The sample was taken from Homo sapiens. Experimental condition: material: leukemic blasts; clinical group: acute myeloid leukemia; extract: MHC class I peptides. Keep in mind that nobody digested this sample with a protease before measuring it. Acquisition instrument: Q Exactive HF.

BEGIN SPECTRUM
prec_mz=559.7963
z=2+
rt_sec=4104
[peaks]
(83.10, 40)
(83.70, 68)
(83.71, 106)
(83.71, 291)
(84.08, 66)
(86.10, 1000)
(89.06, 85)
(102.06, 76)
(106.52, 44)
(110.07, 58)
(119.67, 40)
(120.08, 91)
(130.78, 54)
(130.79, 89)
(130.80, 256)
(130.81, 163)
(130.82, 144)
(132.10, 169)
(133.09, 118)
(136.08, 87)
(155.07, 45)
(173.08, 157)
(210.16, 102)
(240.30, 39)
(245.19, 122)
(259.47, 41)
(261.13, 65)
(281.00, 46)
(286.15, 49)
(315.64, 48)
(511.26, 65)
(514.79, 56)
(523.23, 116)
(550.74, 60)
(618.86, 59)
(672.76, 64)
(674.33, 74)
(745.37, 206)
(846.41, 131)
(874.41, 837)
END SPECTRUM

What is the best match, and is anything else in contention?
ERPQYAEIL
Chance of being right: 0.99
Could also be: none found

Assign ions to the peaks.
imm L/I at 86.10; a1 at 102.06; y1 at 132.10; imm Y at 136.08; y2 at 245.19; b2 at 286.15; b4 at 511.26; b5 at 674.33; b6 at 745.37; a7 at 846.41; b7 at 874.41

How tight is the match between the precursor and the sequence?
The calculated m/z comes out at 559.7957, for an error of +1.1 ppm.